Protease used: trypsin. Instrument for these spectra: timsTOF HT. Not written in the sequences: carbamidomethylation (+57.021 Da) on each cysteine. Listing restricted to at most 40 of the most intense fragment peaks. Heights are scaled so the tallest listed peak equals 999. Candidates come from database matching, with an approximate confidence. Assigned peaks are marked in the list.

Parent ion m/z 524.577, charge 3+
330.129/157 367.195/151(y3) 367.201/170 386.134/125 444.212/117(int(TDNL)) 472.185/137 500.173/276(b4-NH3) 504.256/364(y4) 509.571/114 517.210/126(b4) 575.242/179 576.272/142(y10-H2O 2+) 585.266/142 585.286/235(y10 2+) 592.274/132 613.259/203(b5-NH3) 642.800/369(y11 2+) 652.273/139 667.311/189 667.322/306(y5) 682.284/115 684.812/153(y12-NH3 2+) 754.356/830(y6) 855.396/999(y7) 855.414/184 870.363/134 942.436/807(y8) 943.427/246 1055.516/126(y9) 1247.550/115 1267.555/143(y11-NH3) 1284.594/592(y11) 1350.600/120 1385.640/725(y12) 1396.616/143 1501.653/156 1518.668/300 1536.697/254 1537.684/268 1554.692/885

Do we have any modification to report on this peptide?
No.

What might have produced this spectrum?
WTDNLSTSYHYGK, firm, 99%

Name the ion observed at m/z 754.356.
m/z 754.356 represents y6, namely the last 6 residues (SYHYGK), charge 1+.

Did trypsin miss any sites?
Count: 0.

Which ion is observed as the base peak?
The signal at m/z 855.396 corresponds to y7, namely the last 7 residues (TSYHYGK), charge 1+.

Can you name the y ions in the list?
y3, y4, y5, y6, y7, y8, y9, y10, y11 and y12.